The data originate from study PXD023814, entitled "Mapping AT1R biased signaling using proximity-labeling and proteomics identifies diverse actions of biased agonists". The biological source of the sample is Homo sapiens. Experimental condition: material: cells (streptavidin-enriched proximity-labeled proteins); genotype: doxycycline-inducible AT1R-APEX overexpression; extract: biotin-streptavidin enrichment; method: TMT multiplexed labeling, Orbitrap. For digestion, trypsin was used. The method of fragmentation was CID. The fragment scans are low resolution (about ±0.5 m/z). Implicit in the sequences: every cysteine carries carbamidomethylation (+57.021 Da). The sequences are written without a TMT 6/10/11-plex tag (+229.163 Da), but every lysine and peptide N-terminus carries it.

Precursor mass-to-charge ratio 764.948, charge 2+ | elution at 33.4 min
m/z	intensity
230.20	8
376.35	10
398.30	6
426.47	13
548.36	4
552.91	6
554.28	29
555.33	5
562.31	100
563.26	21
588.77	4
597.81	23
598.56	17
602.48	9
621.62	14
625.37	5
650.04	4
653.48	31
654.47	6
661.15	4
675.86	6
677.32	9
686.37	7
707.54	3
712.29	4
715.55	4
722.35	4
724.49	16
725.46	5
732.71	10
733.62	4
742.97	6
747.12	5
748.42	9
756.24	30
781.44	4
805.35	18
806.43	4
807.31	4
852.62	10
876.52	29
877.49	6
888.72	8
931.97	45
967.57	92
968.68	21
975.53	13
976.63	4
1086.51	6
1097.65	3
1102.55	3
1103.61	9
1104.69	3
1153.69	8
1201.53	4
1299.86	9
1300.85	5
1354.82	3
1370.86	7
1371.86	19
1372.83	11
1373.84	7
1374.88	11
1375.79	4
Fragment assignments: 376.35 y1, 398.30 a2, 426.47 b2, 554.28 b3, 555.33 b3 M+1, 562.31 y2, 563.26 y2 M+1, 625.37 a4, 653.48 b4, 654.47 b4 M+1, 677.32 y3, 707.54 b5-NH3, 724.49 b5, 725.46 b5 M+1, 748.42 y4, 756.24 precursor-H2O++, 781.44 b6, 805.35 y5, 806.43 y5 M+1, 852.62 b7, 876.52 y6, 877.49 y6 M+1, 967.57 b8, 968.68 b8 M+1, 975.53 y7, 976.63 y7 M+1, 1086.51 y8-NH3, 1103.61 y8, 1104.69 y8 M+1, 1153.69 b9
Call: PVQVAGADWK
Confidence in the match: almost certain
Next best: none
Modifications: only the fixed ones | Calculated mass: 1527.8815 Da | Bond coverage: 8 of 9 | From protein: Apoptosis-stimulating of p53 protein 1 (PPP1R13B, Q96KQ4) | Protein's organism: Homo sapiens | Neutral mass: 1527.881 Da | Stretches of unproven order: P1-V2